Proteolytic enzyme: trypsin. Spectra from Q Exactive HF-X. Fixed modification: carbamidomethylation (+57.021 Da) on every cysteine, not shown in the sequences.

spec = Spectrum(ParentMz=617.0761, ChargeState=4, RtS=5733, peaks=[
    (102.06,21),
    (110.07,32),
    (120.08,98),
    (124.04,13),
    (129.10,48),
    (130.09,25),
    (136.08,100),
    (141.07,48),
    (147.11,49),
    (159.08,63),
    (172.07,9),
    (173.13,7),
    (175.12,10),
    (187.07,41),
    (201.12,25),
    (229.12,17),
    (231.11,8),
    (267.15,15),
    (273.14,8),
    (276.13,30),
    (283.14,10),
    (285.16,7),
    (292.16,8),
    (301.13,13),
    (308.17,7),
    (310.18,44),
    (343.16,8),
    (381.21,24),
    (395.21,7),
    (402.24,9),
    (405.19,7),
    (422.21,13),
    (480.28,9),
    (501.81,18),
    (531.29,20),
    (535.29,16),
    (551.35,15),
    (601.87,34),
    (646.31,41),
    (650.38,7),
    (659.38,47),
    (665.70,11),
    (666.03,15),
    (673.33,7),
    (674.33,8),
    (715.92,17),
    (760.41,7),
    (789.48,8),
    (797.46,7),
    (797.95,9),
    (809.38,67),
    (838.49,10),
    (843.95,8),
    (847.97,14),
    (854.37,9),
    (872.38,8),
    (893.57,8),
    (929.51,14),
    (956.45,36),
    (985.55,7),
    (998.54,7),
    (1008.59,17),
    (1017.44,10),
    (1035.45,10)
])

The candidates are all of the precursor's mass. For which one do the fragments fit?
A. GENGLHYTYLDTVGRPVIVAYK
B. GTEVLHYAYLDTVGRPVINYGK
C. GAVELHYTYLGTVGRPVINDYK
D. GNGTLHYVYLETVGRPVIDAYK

GENGLHYTYLDTVGRPVIVAYK (A). b and y ion matches: 18 for A, 2 for B, 4 for C and 4 for D.

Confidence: confident
Explained peaks: {"y1": 147.11, "y2": 310.18, "y3": 381.21, "y4": 480.28, "y7": 789.48, "y9++": 501.81, "y10++": 551.35, "y11++": 601.87, "y12++": 659.38, "y13++": 715.92, "y14++": 797.46, "y15++": 847.97, "y16++": 929.51, "y17+++": 665.70, "y20+++": 760.41, "b2": 187.07, "b8": 872.38, "b9": 1035.45, "y1-H2O": 129.10, "y1-NH3": 130.09, "y2-H2O": 292.16, "y12-H2O++": 650.38, "b8-H2O": 854.37, "b9-H2O": 1017.44, "a2": 159.08, "int. NG": 172.07, "int. TV-CO": 173.13, "int. TV": 201.12, "int. LD": 229.12, "int. HY-CO": 273.14, "int. NGL": 285.16, "int. HY": 301.13, "int. GLH": 308.17, "int. NGLH": 422.21, "imm(E)": 102.06, "imm(H)": 110.07, "imm(Y)": 136.08, "y17+++ M+1": 666.03}